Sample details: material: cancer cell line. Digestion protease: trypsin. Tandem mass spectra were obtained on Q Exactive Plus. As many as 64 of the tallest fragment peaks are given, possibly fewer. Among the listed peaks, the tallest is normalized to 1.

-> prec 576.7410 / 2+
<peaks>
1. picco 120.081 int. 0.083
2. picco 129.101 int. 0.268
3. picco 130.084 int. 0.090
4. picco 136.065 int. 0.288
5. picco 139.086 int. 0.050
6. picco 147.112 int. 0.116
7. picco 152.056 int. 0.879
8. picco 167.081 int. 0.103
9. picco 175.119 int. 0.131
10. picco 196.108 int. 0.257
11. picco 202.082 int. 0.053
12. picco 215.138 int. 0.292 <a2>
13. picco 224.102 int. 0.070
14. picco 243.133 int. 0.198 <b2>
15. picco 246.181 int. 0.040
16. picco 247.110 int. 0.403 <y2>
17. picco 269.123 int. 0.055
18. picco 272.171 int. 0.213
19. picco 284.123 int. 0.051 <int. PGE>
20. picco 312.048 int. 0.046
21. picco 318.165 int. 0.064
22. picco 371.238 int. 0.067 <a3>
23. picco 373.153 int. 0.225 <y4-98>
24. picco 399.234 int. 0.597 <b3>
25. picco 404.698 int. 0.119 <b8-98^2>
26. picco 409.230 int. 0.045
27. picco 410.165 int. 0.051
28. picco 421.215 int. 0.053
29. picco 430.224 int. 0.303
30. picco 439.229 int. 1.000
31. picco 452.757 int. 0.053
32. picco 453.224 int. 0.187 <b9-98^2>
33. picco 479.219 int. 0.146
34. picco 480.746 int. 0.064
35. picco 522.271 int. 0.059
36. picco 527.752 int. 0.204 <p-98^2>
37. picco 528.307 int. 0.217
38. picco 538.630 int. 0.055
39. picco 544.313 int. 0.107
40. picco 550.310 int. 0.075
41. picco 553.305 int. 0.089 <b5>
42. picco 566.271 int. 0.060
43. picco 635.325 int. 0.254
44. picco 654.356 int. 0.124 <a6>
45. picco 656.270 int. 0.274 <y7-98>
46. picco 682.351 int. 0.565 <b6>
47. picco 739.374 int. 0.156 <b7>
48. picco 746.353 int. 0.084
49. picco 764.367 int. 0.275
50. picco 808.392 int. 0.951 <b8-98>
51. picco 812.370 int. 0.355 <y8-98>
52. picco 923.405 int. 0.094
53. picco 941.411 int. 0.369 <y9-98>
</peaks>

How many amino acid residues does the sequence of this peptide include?
It has 10 residues.

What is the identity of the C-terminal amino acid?
It is methionine (M).

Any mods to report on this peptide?
Reportable modification: yes; phosphorylation on S8.

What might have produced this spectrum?
- IERPGEGS[+79.9663]PM | 99%

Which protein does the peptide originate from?
E3 ubiquitin-protein ligase UHRF1 (UHRF1, Q96T88), residues 280 to 289.

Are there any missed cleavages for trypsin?
No, none.

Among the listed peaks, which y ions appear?
y2.

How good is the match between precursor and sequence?
Error in ppm: -0.7 (calculated m/z 576.7414).